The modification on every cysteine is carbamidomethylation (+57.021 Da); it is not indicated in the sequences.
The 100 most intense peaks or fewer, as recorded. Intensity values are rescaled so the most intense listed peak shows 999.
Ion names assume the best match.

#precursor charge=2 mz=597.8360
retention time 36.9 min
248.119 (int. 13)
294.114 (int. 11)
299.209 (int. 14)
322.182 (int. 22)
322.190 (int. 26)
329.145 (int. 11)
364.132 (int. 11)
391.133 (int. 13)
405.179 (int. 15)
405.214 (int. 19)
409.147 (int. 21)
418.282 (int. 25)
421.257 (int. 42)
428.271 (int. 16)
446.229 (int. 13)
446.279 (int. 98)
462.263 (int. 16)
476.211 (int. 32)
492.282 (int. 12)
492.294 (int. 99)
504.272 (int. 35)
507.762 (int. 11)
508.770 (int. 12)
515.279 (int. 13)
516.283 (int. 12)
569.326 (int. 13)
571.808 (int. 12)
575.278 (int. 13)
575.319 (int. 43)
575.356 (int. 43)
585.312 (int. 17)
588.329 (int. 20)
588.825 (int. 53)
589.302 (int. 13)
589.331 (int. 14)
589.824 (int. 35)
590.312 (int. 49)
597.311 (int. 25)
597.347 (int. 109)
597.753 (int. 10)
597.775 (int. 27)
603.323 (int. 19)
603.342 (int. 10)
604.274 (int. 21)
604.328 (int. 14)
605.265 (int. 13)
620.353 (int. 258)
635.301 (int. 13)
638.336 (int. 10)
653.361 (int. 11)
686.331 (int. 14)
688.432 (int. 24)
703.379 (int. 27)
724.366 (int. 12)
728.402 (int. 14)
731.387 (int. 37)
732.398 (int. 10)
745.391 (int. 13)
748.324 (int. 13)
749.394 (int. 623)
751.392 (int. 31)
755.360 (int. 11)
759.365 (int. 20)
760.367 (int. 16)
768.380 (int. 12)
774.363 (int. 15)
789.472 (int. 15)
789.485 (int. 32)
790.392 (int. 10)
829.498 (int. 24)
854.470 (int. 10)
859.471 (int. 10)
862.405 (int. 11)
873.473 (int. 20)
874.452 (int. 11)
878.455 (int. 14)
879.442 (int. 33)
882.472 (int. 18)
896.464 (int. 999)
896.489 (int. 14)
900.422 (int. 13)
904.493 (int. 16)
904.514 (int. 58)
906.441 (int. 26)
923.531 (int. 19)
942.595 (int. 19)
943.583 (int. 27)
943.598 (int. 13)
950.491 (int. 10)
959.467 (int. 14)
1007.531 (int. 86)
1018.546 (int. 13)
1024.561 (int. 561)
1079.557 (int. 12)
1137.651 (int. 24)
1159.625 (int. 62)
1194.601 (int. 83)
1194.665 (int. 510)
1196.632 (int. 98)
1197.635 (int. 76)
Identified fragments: 322.190 y2 +FR; 421.257 y3 +V; 492.294 y4 +A; 620.353 y5 +Q; 749.394 y6 +E; 896.464 y7 +F; 1024.561 y8 +K; 1137.651 y9 +L; 569.326 y9++; 299.209 b3 +GLK; 446.279 b4 +F; 575.319 b5 +E; 703.379 b6 +Q; 603.323 y5-NH3; 731.387 y6-H2O; 878.455 y7-H2O; 879.442 y7-NH3; 1007.531 y8-NH3; 504.272 y8-NH3++; 428.271 b4-H2O; 418.282 a4; 1194.665 parent; 329.145 internal EQA; 405.179 internal FEQ; 405.214 internal KFE; 604.328 y5-NH3 M+1
First choice: GLKFEQAVFR (high)
Modified residues: none
Chemical formula: C56H87N15O14
Precursor error: +1.5 ppm
Intensity explained: 69%
Cleavages seen: 8 of 9
Observed mass: 1193.657 Da
Residues whose order the peaks leave open: F9-R10

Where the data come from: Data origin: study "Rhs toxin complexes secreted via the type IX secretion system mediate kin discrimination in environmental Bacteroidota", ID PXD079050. The sample comes from Chryseobacterium nematophagum. Sample details: material: culture supernatant (secreted proteins); time: overnight culture; extract: TCA precipitation. The digestion used trypsin. The instrument was timsTOF HT.